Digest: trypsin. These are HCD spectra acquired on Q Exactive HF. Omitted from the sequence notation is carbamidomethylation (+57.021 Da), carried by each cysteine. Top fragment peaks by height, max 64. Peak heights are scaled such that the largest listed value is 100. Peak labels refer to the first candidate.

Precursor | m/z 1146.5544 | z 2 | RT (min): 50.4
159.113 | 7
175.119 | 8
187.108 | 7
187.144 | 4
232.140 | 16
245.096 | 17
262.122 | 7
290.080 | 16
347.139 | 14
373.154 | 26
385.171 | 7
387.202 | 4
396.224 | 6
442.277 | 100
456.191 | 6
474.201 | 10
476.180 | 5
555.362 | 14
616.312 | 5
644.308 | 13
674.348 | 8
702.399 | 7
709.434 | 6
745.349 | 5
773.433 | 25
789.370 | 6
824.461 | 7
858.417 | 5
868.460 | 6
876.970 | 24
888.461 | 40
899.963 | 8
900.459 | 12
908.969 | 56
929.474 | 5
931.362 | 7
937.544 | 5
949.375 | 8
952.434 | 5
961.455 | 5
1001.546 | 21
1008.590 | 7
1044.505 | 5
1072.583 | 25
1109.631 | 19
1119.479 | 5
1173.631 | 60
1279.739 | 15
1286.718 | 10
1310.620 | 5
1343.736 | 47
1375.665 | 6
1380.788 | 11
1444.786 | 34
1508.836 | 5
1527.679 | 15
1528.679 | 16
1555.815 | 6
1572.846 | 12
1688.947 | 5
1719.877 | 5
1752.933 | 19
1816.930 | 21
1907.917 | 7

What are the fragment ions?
{"y1": 175.119, "y2": 232.140, "y4": 442.277, "y5": 555.362, "y6": 702.399, "y7": 773.433, "y8": 888.461, "y9": 1001.546, "y10": 1072.583, "y11": 1173.631, "y12": 1286.718, "y13": 1343.736, "y14": 1444.786, "y15": 1572.846, "y16": 1719.877, "y17": 1816.930, "y17 2+": 908.969, "b2": 187.108, "b3": 347.139, "b4": 476.180, "b8": 949.375, "b10": 1119.479, "y7-CH4SO": 709.434, "y8-CH4SO": 824.461, "y9-CH4SO": 937.544, "y10-CH4SO": 1008.590, "y11-CH4SO": 1109.631, "y13-CH4SO": 1279.739, "y14-CH4SO": 1380.788, "y15-CH4SO": 1508.836, "y15-NH3": 1555.815, "y17-CH4SO": 1752.933, "y17-CH4SO 2+": 876.970, "y17-H2O 2+": 899.963, "y17-NH3 2+": 900.459, "y19-H2O 2+": 1044.505, "b8-H2O": 931.362, "a2": 159.113, "PM[Oxidation] internal": 245.096, "CE internal": 290.080, "PM[Oxidation]Q internal": 373.154, "PM[Oxidation]QT internal": 474.201, "PM[Oxidation]QTGI internal": 644.308}

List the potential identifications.
1. SVCEPM[Oxidation]QTGITAIDAM[Oxidation]IPIGR: 99%

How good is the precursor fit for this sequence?
With a calculated m/z of 1146.5553, the error comes to -0.8 ppm.